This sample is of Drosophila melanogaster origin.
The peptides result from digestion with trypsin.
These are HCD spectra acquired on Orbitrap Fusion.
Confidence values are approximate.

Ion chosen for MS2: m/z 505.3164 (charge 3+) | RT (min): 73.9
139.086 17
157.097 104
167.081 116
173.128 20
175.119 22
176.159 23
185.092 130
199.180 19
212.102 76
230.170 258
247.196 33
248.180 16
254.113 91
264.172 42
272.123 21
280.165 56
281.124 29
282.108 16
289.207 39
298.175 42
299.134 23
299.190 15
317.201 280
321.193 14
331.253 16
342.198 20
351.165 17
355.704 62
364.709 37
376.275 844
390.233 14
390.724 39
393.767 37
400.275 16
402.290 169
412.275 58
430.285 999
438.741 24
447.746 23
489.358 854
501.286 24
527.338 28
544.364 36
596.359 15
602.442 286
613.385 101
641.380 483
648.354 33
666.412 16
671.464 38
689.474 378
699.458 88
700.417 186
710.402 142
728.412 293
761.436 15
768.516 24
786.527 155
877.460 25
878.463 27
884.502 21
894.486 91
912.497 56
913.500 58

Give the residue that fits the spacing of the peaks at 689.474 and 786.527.
The residue matching the gap of 97.053 is proline (P), residue mass 97.053.

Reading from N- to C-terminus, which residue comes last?
Lysine (K).

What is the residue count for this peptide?
Its length is 10 residues.

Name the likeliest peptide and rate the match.
(+229.16)-SLPNSPSLLK(+229.16)
Match probability: 0.99

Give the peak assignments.
157.097 -> int SP-CO | 167.081 -> int SP-H2O | 185.092 -> int SP | 212.102 -> int PN | 230.170 -> cleaved tag | 254.113 -> int SPS-H2O | 272.123 -> int SPS | 280.165 -> int PSL-H2O | 281.124 -> int PNS-H2O | 289.207 -> a1 | 298.175 -> int PSL | 299.134 -> int PNS | 317.201 -> b1 | 376.275 -> y1 | 393.767 -> y5 2+ | 402.290 -> a2 | 412.275 -> b2-H2O | 430.285 -> b2 | 489.358 -> y2 | 527.338 -> b3 | 602.442 -> y3 | 613.385 -> a4 | 641.380 -> b4 | 671.464 -> y4-H2O | 689.474 -> y4 | 700.417 -> a5 | 710.402 -> b5-H2O | 728.412 -> b5 | 768.516 -> y5-H2O | 786.527 -> y5 | 884.502 -> a7 | 894.486 -> b7-H2O | 912.497 -> b7 | 913.500 -> b7 M+1

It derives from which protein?
Isoform A of Electrogenic aspartate/glutamate antiporter Aralar, mitochondrial (Aralar, Q9VA73-2), residues 6 to 15 (shared; other genes: 1).

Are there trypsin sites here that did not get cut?
None were missed.